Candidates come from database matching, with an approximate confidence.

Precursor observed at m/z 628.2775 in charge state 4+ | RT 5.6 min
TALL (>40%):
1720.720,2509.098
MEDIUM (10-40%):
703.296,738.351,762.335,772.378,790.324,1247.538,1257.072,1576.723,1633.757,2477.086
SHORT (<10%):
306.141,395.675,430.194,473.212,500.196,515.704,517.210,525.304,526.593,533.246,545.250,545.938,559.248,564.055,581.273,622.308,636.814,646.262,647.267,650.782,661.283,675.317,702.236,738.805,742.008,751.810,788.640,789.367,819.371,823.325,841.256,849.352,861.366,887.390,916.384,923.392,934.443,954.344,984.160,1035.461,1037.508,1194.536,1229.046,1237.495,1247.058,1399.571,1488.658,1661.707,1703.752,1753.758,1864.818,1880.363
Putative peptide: SEREGSGSSGTGEQKEDQKEEKQ, 90%
Modified residues: none
Formula: C97H160N32O46
Theoretical neutral mass: 2509.1164 Da
Error: -14.1 ppm
Matched intensity: 31%
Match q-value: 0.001
Protein: Stress-70 protein, mitochondrial (Hspa9, P38647)
Taxon: Mus musculus
Neutral mass: 2509.081 Da
Order not shown by the fragments: S1-G5, G12-D17, Q18-K19, E20-Q23
Matched peaks:
m/z 533.246: y4
m/z 738.351: y12(2+)
m/z 1576.723: y13
m/z 1633.757: y14
m/z 545.250: y14(3+)
m/z 1864.818: y17
m/z 559.248: b5
m/z 646.262: b6
m/z 703.296: b7
m/z 790.324: b8
m/z 395.675: b8(2+)
m/z 861.366: b17(2+)
m/z 772.378: y6-NH3
m/z 887.390: y7-NH3
m/z 636.814: y10-NH3(2+)
m/z 1703.752: y15-NH3
m/z 916.384: b10-H2O
m/z 762.335: a8

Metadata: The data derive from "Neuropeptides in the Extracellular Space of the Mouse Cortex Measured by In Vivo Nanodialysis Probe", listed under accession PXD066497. Sample: Mus musculus. Neuropeptides in the extracellular space of mouse primary somatosensory cortex were sampled in vivo with a membrane-free silicon nanodialysis probe and analysed by LC-MS (DDA-PASEF discovery, PRM-PASEF targeted). Somatosensory cortex tissue extracts were analysed by DDA to build a spectral library and to compare peptides with local mRNA expression. Data were acquired on peptides that had not been treated with a protease. The mass spectrometer was timsTOF Pro.